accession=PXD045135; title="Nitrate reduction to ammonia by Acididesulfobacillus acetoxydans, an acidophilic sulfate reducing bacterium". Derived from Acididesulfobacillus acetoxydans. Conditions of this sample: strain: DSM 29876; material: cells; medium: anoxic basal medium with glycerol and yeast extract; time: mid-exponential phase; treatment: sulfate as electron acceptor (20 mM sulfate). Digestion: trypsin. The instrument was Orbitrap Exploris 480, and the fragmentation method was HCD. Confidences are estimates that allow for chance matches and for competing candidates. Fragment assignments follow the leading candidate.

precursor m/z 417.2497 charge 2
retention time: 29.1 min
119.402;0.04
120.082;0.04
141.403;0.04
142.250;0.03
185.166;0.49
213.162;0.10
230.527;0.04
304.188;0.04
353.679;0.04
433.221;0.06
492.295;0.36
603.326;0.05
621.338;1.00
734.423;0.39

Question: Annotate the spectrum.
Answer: 492.295 -> y4, 621.338 -> y5, 734.423 -> y6, 213.162 -> b2, 603.326 -> y5-H2O, 185.166 -> a2, 433.221 -> internal-EFR, 120.082 -> immonium F

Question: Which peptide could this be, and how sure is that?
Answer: VLEFRIG
Estimated probability: 0.98
Alternative assignments: none found